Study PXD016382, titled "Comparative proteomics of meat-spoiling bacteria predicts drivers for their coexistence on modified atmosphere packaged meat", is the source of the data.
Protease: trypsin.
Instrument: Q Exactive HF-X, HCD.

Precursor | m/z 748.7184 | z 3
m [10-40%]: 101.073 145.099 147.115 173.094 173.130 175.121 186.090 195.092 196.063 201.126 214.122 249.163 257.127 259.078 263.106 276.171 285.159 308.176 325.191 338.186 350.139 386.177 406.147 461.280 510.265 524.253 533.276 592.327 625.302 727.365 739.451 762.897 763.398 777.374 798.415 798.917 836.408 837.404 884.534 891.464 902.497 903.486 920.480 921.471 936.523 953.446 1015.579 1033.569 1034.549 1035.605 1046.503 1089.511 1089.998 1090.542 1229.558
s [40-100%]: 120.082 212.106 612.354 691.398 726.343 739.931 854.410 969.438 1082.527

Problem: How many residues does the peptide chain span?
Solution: Its length is 20 residues.

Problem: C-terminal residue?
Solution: R, arginine.

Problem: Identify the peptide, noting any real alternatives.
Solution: GHIGLNVPNIM[Oxidation]LDQTTGEYR (prob. 99%)

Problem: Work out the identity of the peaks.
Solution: 101.07 (immonium Q) | 175.12 (y1) | 195.09 (b2) | 285.16 (int GLN) | 308.18 (b3) | 325.19 (int PNI) | 338.19 (y2) | 350.14 (int GEY) | 524.25 (y4) | 592.33 (b6) | 625.30 (y5) | 691.40 (b7) | 726.34 (y6) | 777.37 (y13++) | 836.41 (y7-H2O) | 854.41 (y7) | 902.50 (b9) | 969.44 (y8) | 1015.58 (b10) | 1082.53 (y9) | 1229.56 (y10)
Apparently also in the isolation window: RNDLIPNLVNTVK, charge 2, m/z 748.44; its peaks: 147.12 (y1) | 461.28 (y4) | 612.35 (b5) | 884.53 (y8) | 1035.61 (b9)